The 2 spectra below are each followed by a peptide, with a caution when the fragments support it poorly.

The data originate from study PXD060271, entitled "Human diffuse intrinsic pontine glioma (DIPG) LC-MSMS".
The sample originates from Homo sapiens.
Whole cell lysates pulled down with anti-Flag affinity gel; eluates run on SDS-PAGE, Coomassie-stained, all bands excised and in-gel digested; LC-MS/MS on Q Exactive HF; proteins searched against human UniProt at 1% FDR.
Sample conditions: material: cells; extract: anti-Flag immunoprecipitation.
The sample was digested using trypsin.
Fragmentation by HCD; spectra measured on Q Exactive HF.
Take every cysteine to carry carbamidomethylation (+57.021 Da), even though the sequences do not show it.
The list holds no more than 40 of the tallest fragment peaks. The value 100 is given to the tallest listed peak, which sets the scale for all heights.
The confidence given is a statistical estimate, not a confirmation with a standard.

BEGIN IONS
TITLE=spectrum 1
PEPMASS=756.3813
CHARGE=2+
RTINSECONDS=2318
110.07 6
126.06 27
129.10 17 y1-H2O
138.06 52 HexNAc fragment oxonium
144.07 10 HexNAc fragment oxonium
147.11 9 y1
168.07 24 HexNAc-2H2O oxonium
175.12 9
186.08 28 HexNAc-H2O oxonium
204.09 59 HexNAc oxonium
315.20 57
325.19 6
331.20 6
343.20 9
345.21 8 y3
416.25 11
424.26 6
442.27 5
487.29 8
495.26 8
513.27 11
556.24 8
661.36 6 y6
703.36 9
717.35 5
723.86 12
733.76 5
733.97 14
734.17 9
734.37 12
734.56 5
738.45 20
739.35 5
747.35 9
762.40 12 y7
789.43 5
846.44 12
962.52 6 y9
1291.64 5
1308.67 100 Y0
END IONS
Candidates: {"ASSTSLTSTQPTK plus O-linked sugar of composition HexNAc1 (+203.079 Da), site not determined": "strong, 90%"}
Neutral mass: 1510.748 Da

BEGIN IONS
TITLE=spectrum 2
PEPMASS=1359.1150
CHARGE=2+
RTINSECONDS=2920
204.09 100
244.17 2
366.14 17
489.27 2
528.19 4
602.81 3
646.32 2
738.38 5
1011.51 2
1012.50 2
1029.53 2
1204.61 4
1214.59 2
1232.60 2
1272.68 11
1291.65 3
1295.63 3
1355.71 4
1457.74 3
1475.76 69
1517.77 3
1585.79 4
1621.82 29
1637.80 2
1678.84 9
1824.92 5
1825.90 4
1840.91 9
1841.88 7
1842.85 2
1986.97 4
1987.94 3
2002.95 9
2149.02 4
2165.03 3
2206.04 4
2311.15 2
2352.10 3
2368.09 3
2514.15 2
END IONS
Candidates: unidentified
Neutral mass: 2716.215 Da